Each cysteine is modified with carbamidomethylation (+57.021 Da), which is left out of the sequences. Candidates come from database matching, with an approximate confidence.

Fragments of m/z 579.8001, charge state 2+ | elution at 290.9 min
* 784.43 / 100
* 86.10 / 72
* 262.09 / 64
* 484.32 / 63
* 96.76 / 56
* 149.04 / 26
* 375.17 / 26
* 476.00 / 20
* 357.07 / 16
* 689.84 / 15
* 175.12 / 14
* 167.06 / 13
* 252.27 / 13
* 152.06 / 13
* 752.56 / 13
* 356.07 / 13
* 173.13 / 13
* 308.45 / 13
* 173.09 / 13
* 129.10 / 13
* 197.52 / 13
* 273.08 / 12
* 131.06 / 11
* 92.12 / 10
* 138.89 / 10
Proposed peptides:
  M[Oxidation]NIANDPVLR (90%)
Modified residues: oxidation on M1 | Formula: C48H83N15O16S | Share of listed intensity explained: 53% | Backbone bonds with an ion: 4 of 9 | Protein: Uncharacterized protein (TRIADDRAFT_62513, B3SE08) | Protein positions: 151-160 | Neutral mass: 1157.586 Da | Stretches of unproven order: M1-N2, A4-D6, P7-L9
Peak identities:
immonium L/I 86.10
y1 175.12
b2 262.09
b3 375.17
y4 484.32
y7 784.43

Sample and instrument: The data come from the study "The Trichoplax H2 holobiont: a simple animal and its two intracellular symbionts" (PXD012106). Derived from Trichoplax sp. H2. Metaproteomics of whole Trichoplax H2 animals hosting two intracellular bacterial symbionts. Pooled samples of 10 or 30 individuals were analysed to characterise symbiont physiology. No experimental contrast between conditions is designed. Experimental condition: material: whole animals. Digestion protease: trypsin. Note that the data were acquired on Q Exactive with HCD fragmentation.